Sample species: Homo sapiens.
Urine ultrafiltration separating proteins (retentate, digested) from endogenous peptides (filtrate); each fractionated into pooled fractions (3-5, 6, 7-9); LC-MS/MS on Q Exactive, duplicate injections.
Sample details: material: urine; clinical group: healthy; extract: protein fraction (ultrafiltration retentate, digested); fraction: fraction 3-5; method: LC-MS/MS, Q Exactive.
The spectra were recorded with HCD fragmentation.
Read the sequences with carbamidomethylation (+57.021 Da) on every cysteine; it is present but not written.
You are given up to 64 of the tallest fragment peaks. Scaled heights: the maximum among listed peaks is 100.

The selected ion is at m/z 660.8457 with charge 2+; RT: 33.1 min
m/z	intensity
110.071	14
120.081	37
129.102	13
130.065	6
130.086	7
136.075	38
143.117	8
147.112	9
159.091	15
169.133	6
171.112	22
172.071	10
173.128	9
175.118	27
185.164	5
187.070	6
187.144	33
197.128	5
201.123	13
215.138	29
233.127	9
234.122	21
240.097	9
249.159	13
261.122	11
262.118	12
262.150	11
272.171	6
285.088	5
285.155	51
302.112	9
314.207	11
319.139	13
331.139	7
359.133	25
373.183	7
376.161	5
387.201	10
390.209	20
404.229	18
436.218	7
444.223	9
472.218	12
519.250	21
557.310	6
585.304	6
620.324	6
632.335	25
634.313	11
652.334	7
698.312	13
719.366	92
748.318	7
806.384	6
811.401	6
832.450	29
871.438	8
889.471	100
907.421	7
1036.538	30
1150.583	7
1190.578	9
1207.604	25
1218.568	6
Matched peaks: 120.081 [imm F], 143.117 [a_2], 171.112 [b_2], 172.071 [internal GN], 173.128 [internal LS-CO], 175.118 [y_1], 201.123 [internal LS], 234.122 [internal NF-CO], 262.118 [internal NF], 262.150 [y_2], 285.155 [b_3], 314.207 [internal LSL], 319.139 [internal GNF], 373.183 [y_3-NH3], 376.161 [internal GNFG], 390.209 [y_3], 472.218 [b_5-NH3], 519.250 [y_4], 585.304 [b_6-NH3], 632.335 [y_5], 652.334 [precursor-NH3++], 719.366 [y_6], 832.450 [y_7], 889.471 [y_8], 1036.538 [y_9], 1150.583 [y_10], 1190.578 [y_11-NH3], 1207.604 [y_11]
Peptide call: IGNFGLSLEQSR
Match confidence: fairly confident
Theoretical neutral mass: 1319.6834 Da; Precursor mass error: -4.9 ppm; Share of listed intensity explained: 61%; Backbone bonds with an ion: 11 of 11; Source protein: Alpha-N-acetylgalactosaminidase (NAGA, P17050); Organism: Homo sapiens; Observed mass: 1319.677 Da